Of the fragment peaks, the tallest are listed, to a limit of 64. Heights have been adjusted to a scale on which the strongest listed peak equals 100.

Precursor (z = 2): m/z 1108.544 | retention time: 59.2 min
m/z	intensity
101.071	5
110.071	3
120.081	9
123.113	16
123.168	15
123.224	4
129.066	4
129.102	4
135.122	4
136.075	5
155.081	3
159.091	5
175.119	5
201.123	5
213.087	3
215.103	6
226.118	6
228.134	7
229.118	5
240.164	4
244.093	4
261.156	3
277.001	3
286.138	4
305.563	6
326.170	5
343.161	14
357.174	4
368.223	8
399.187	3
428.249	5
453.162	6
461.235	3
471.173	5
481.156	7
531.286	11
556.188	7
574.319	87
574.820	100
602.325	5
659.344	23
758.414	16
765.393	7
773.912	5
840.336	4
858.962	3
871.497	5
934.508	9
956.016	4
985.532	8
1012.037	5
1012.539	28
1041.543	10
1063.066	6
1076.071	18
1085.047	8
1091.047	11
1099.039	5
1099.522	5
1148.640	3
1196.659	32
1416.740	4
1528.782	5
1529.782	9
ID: GAVDIDDNGYPDLIVGAYGASK(+6.02) (0.99)
Mods: a heavy SILAC label on K22
Intensity explained: 25%
Observed mass: 2215.073 Da
Annotation:
101.071	5	a2
110.071	3	?
120.081	9	?
123.113	16	?
123.168	15	?
123.224	4	?
129.066	4	b2
129.102	4	?
135.122	4	y1-H2O
136.075	5	imm. Y
155.081	3	?
159.091	5	?
175.119	5	?
201.123	5	?
213.087	3	?
215.103	6	?
226.118	6	?
228.134	7	b3
229.118	5	?
240.164	4	y2
244.093	4	?
261.156	3	?
277.001	3	?
286.138	4	internal-AVD
305.563	6	?
326.170	5	internal-PDL
343.161	14	b4
357.174	4	?
368.223	8	y4
399.187	3	?
428.249	5	?
453.162	6	?
461.235	3	?
471.173	5	?
481.156	7	?
531.286	11	y5
556.188	7	?
574.319	87	?
574.820	100	?
602.325	5	y6
659.344	23	y7
758.414	16	y8
765.393	7	?
773.912	5	?
840.336	4	b9-NH3
858.962	3	?
871.497	5	y9
934.508	9	?
956.016	4	?
985.532	8	?
1012.037	5	?
1012.539	28	?
1041.543	10	?
1063.066	6	?
1076.071	18	?
1085.047	8	?
1091.047	11	?
1099.039	5	?
1099.522	5	?
1148.640	3	?
1196.659	32	y12
1416.740	4	y14
1528.782	5	?
1529.782	9	?

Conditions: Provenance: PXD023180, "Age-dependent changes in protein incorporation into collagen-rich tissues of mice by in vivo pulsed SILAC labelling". Sample organism: Mus musculus. Experimental condition: treatment: pulsed SILAC heavy lysine diet. Enzyme: trypsin. Which fragmentation method? HCD.